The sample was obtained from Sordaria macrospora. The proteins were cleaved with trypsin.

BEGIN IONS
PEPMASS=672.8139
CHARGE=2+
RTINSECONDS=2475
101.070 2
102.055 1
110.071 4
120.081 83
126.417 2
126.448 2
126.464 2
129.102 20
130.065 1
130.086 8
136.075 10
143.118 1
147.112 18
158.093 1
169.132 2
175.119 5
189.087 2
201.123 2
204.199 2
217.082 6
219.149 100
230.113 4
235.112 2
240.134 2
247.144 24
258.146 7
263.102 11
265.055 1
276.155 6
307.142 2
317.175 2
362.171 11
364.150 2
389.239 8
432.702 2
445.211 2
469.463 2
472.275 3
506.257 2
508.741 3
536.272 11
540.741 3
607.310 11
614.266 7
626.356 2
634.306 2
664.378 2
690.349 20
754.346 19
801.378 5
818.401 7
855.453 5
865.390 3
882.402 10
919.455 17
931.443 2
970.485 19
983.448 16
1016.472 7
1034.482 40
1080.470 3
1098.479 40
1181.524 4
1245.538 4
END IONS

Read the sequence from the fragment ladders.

A neutral mass of 1343.613 Da follows from the precursor at m/z 672.8139 with charge 2+.

y-ion series, C-terminus onward, starting at 19.018 (water plus a proton):
y1 147.112: +128.094 = K
y2 276.155: +129.043 = E
y3 389.239: +113.084 = L/I
y4 536.272: +147.033 = M(+15.99)
y5 607.310: +71.038 = A
y6 754.346: +147.036 = M(+15.99)
y7 882.402: +128.056 = Q
y8 983.448: +101.046 = T
y9 1098.479: +115.031 = D
y10 1245.538: +147.059 = F
Last y ion to whole peptide (MH+): 99.08 = V

The b ladder begins at 1.007 (a proton) and is read from the N-terminus:
b2 247.144: +246.137 = a gap (could be F + V, in either order)
b3 362.171: +115.027 = D

VFDTQM[Oxidation]AM[Oxidation]IEK matches; calculated mass 1343.610 Da. The steps do not tell L from I, so the letters chosen there are not shown by the ladders.

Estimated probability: 99%
Identified fragments:
- y1, 147.112
- y2, 276.155
- y3, 389.239
- y4, 536.272
- y5, 607.310
- y6, 754.346
- y7, 882.402
- y8, 983.448
- y9, 1098.479
- y10, 1245.538
- b2, 247.144
- b3, 362.171
- y1-H2O, 129.102
- y1-NH3, 130.086
- y2-H2O, 258.146
- y4-CH4SO, 472.275
- y6-CH4SO, 690.349
- y7-CH4SO, 818.401
- y7-H2O²⁺, 432.702
- y8-CH4SO, 919.455
- y9-CH4SO, 1034.482
- y9-H2O, 1080.470
- y9-H2O²⁺, 540.741
- y10-H2O²⁺, 614.266
- b4-H2O, 445.211
- a2, 219.149
- int. DT-CO, 189.087
- int. DT, 217.082
- int. TQ, 230.113
- int. FD, 263.102
- int. FDT, 364.150
- immonium Q, 101.070
- immonium E, 102.055
- immonium F, 120.081